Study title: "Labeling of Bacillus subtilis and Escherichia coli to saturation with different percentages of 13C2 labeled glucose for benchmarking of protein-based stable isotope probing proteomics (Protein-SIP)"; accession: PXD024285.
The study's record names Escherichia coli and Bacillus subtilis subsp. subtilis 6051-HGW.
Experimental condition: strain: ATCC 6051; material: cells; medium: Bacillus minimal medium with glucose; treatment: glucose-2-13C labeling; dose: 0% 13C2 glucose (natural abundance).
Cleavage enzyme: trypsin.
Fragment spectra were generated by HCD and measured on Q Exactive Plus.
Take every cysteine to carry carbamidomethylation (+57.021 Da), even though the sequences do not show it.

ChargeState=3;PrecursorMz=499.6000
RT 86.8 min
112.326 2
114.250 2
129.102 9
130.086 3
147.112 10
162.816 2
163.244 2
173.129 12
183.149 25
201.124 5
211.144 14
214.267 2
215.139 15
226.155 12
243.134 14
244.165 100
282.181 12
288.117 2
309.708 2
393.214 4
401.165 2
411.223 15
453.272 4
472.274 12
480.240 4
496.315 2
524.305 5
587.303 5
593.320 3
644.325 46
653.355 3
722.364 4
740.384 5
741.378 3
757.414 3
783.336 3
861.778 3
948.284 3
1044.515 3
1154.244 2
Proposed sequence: IEPIAESLGDLDPK
How sure: 0.99
Mods: none
Monoisotopic mass: 1495.7770 Da
Precursor mass error: +0.8 ppm
Bonds covered: 10 of 13
Protein match: Iron uptake system component EfeM (efeM, P39596)
Protein positions: 198-211
Organism: Bacillus subtilis
Measured neutral mass: 1495.778 Da
Order not shown by the fragments: I1-E2, P3-I4, L11-D12
Ion assignments: 147.112 y1, 244.165 y2, 472.274 y4, 587.303 y5, 644.325 y6, 757.414 y7, 1044.515 y10, 243.134 b2, 453.272 b4, 524.305 b5, 653.355 b6, 740.384 b7, 129.102 y1-H2O, 130.086 y1-NH3, 226.155 y2-H2O, 722.364 b7-H2O, 215.139 a2, 496.315 a5, 173.129 int(SL-CO), 183.149 int(PI-CO), 201.124 int(SL), 211.144 int(PI), 282.181 int(PIA), 288.117 int(AES), 401.165 int(GDLD), 411.223 int(EPIA)